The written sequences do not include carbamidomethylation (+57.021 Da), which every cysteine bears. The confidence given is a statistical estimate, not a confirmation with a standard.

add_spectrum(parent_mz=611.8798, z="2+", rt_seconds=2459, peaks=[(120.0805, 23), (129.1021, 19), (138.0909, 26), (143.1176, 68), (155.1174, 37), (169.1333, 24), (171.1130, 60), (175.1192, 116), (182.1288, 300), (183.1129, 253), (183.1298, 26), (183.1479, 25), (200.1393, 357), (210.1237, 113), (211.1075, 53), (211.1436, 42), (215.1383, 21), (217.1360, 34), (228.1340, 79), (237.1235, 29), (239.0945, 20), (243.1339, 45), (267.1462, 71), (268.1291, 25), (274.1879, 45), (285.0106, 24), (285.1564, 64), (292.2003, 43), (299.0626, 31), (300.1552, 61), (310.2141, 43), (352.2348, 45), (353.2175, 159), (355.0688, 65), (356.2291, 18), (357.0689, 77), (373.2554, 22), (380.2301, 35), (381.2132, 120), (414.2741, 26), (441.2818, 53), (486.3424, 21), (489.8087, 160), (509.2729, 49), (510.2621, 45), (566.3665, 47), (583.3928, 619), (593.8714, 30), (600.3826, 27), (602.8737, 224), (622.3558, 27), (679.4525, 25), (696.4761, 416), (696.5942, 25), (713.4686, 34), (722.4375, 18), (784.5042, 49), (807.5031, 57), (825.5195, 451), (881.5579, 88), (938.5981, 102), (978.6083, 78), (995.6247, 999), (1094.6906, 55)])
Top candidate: QVGLELPLVVR (99%)
PTMs: none
Theoretical neutral mass: 1221.7445 Da
Precursor error: +0.4 ppm
Bonds covered: 10 of 10
Order not shown by the fragments: none
Labelled peaks:
- internal GL-28, 143.12
- internal GL, 171.11
- y1, 175.12
- internal LP-28, 183.15
- a2, 200.14
- b2-18, 210.12
- b2-17, 211.11
- internal LP, 211.14
- internal LE-28, 215.14
- b2, 228.13
- internal LE, 243.13
- b3-18, 267.15
- b3-17, 268.13
- y2, 274.19
- b3, 285.16
- y5(2+), 292.20
- internal GLE, 300.16
- internal PLV, 310.21
- y3-17, 356.23
- y3, 373.26
- b4-18, 380.23
- b4-17, 381.21
- y4, 486.34
- b5-18, 509.27
- y5-17, 566.37
- y5, 583.39
- precursor-18(2+), 602.87
- b6-18, 622.36
- y6-17, 679.45
- y6, 696.48
- y7-18, 807.50
- y7, 825.52
- y8, 938.60
- y9, 995.62
- y10, 1094.69

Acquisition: Cleaved with trypsin. How were the spectra acquired? On Q Exactive HF, using HCD.